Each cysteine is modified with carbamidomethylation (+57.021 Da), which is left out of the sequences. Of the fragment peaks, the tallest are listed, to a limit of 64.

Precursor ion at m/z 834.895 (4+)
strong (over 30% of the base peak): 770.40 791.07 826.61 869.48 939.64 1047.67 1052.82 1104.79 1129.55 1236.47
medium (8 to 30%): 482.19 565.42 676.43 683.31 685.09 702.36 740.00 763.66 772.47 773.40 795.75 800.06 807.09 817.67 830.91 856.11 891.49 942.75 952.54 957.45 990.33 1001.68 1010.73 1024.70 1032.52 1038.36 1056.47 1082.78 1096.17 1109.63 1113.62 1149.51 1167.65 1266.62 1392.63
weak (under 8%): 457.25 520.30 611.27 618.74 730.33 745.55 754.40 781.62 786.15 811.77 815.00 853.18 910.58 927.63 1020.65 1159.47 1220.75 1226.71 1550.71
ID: VTDRDGRLTVGPTPDAPETDNPYVSYNCAR (0.99)
Mods: only the fixed ones
Elemental formula: C140H218N42O51S
Matched intensity: 53%
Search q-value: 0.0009
Measured neutral mass: 3335.551 Da
Peak annotations: 520.30 (y4); 683.31 (y5); 770.40 (y6); 869.48 (y7); 1032.52 (y8); 1129.55 (y9); 565.42 (y9^2+); 730.33 (y12^2+); 457.25 (b8^2+); 1113.62 (b10); 685.09 (b13^2+); 791.07 (b15^2+); 826.61 (b16^2+); 939.64 (b18^2+); 990.33 (b19^2+); 1047.67 (b20^2+); 1104.79 (b21^2+); 927.63 (y16-H2O^2+); 772.47 (a7); 817.67 (b16-H2O^2+ or b23-H2O^3+)

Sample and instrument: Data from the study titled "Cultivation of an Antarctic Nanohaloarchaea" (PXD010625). Conditions of this sample: run type: fraction series; organism: Candidatus Nanohaloarchaeum antarcticus with Halorubrum lacusprofundi (enrichment co-culture); material: cells (whole cell protein extract); extract: SDS-PAGE gel slice, in-gel trypsin digest; fraction: gel slice below 52 kDa. The peptides result from digestion with trypsin. Acquisition was done on Orbitrap Fusion Lumos. Fragments were measured at unit resolution, so match them within 0.5 m/z.